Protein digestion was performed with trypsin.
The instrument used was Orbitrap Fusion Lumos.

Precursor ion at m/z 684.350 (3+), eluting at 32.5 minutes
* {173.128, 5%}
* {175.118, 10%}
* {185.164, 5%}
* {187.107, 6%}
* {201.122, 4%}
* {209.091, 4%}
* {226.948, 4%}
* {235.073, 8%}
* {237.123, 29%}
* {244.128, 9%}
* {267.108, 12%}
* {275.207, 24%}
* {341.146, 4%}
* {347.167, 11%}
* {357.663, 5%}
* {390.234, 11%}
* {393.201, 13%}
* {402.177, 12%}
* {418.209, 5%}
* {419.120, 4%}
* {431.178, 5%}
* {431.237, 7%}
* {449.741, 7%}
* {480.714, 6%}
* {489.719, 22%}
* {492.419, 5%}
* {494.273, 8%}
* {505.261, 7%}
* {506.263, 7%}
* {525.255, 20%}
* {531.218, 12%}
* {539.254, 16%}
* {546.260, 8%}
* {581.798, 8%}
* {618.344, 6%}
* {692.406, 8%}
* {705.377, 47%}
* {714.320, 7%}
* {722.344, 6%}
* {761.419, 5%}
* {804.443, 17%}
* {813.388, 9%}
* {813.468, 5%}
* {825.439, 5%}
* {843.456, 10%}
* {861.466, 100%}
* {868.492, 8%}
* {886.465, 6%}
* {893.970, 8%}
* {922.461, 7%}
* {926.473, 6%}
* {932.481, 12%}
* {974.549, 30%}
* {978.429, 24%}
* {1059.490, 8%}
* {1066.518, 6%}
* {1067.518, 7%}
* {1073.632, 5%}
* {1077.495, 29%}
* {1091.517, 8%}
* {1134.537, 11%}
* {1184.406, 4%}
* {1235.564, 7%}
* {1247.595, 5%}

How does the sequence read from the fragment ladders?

The precursor sits at m/z 684.350 with charge 3+, so the neutral mass is 2050.028 Da.

y ladder (C-terminus first), start = water + proton (19.018):
y2 275.207: +256.189 = perhaps K + K
y3 390.234: +115.027 = D
y4 505.261: +115.027 = D
y5 618.344: +113.083 = L/I
y6 705.377: +87.033 = S
y7 804.443: +99.066 = V
y8 861.466: +57.023 = G
y9 974.549: +113.083 = L/I
Gap between the last y ion and the whole peptide (MH+): 1076.49 = residues left unassigned

b series | from N-terminus | start H+ (1.007):
b(n) 402.177: +401.170 = residues left unassigned
b(n) 531.218: +129.041 = E
b(n) 978.429: +447.211 = residues left unassigned
b(n) 1077.495: +99.066 = V
b(n) 1247.595: +170.100 = a mass that would fit A + V, or G + L/I

Sequence with mass gaps: <gap 401.170>E<gap 447.211>VLGVSLDD<gap 256.189>. L stands for leucine or isoleucine, which have the same mass.

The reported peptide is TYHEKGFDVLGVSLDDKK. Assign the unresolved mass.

401.170 = TYH (calculated 401.170)
447.211 = KGFD (calculated 447.212)
256.189 = KK (calculated 256.190)
The whole peptide comes to 2050.037 Da, against 2050.028 measured.

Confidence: near certain
Peak annotations: 173.128 (int(SL-CO)); 187.107 (y3-NH3²⁺); 201.122 (int(SL)); 237.123 (a2); 244.128 (y4-H2O²⁺); 267.108 (int(HE)); 275.207 (y2); 390.234 (y3); 402.177 (b3); 431.178 (int(SLDD)); 431.237 (y8²⁺); 480.714 (b8-H2O²⁺); 489.719 (b8²⁺); 505.261 (y4); 531.218 (b4); 539.254 (b9²⁺); 618.344 (y5); 705.377 (y6); 804.443 (y7); 825.439 (y15²⁺); 843.456 (y8-H2O); 861.466 (y8); 893.970 (y16²⁺); 974.549 (y9); 978.429 (b8); 1059.490 (b9-H2O); 1077.495 (b9); 1247.595 (b11)